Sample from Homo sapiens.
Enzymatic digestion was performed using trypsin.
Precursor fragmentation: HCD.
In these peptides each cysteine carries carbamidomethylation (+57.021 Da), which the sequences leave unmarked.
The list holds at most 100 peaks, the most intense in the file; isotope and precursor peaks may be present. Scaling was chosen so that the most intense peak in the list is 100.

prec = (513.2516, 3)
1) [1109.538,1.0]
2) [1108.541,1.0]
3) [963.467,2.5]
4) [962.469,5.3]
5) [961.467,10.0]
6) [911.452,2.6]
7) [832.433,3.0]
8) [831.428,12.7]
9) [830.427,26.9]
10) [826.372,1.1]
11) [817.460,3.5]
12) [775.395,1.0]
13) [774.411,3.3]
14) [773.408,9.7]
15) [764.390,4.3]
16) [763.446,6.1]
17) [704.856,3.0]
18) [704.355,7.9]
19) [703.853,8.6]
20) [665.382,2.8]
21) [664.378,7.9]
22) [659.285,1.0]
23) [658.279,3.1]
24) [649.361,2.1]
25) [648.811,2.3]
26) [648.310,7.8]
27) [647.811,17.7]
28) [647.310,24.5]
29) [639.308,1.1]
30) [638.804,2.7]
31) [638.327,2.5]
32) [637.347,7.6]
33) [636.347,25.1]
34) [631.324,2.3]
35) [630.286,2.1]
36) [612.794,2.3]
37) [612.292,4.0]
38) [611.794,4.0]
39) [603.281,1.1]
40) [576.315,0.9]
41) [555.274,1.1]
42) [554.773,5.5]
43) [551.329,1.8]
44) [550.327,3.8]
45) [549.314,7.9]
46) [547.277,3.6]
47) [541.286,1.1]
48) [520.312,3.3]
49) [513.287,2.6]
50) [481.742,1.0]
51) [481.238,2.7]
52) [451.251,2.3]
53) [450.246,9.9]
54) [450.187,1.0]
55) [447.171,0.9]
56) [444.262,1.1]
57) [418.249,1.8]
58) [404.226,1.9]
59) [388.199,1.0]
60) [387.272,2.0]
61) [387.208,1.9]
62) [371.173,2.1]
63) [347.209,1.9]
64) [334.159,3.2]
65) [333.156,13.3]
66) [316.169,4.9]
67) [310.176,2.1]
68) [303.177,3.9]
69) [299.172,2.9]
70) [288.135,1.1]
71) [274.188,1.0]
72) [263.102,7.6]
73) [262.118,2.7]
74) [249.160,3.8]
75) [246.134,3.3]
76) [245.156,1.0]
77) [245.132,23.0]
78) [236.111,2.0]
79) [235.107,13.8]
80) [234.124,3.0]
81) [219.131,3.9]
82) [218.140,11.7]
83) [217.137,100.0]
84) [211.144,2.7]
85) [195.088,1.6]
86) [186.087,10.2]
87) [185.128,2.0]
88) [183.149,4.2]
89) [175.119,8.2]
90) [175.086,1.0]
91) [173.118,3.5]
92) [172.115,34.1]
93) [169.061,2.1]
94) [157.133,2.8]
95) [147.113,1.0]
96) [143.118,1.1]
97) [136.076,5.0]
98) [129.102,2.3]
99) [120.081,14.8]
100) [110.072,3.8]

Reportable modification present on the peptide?
No, none to report.

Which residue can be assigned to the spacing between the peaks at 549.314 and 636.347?
The two peaks differ by 87.033; this matches serine (S), residue mass 87.032.

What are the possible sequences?
MLANFMGHSVFQR
P(correct): 0.99

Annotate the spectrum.
110.072 immonium H
120.081 immonium F
157.133 int. LA-CO
175.119 y1
185.128 int. LA
186.087 int. AN
195.088 int. GH
217.137 a2
218.140 a2 isotope
234.124 int. NF-CO
245.132 b2
246.134 b2 isotope
262.118 int. NF
299.172 int. LAN
303.177 y2
316.169 b3
333.156 int. ANF
334.159 int. ANF isotope
387.208 y6^2
450.246 y3
451.251 y3 isotope
481.238 y8^2
481.742 y8^2 isotope
549.314 y4
554.773 y9^2
555.274 y9^2 isotope
603.281 y10-NH3^2
611.794 y10^2
612.292 y10^2 isotope
612.794 y10^2 2nd isotope
636.347 y5
637.347 y5 isotope
638.804 y11-NH3^2
639.308 y11-NH3^2 isotope
647.310 y11^2
647.811 y11^2 isotope
648.310 y11^2 2nd isotope
648.811 y11^2 3rd isotope
703.853 y12^2
704.355 y12^2 isotope
704.856 y12^2 2nd isotope
773.408 y6
774.411 y6 isotope
830.427 y7
831.428 y7 isotope
832.433 y7 2nd isotope
961.467 y8
962.469 y8 isotope
963.467 y8 2nd isotope
1108.541 y9
1109.538 y9 isotope

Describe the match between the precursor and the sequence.
The calculated m/z comes out at 513.2516, for an error of 0.0 ppm.

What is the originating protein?
Thyrotropin-releasing hormone-degrading ectoenzyme (TRHDE, Q9UKU6), residues 581 to 593.